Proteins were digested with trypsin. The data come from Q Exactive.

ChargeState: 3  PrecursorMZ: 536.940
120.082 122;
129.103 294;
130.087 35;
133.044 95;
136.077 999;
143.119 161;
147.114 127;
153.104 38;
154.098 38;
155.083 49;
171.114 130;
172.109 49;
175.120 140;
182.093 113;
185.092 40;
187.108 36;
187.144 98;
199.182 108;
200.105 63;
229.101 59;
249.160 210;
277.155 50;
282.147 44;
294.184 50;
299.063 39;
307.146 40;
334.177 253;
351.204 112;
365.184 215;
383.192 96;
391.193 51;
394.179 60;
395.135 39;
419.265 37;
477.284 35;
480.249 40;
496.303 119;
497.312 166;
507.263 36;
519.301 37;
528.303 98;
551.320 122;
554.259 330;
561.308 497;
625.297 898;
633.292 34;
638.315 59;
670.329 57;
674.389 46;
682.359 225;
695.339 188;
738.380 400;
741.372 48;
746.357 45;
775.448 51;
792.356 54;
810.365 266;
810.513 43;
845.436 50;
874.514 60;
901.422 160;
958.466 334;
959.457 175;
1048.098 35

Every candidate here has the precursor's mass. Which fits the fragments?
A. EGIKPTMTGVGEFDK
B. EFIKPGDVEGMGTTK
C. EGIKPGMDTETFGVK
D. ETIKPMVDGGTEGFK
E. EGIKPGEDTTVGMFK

Chosen: D (ETIKPMVDGGTEGFK).

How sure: 99%
Fragment ions:
* 147.114 = y1+
* 294.184 = y2+
* 351.204 = y3+
* 480.249 = y4+
* 638.315 = y6+
* 695.339 = y7+
* 810.365 = y8+
* 129.103 = y1-H2O+
* 130.087 = y1-NH3+
* 277.155 = y2-NH3+
* 334.177 = y3-NH3+
* 282.147 = y5-H2O++
* 792.356 = y8-H2O+
* 551.320 = b5-H2O+
* 682.359 = b6-H2O+
* 120.082 = Imm-F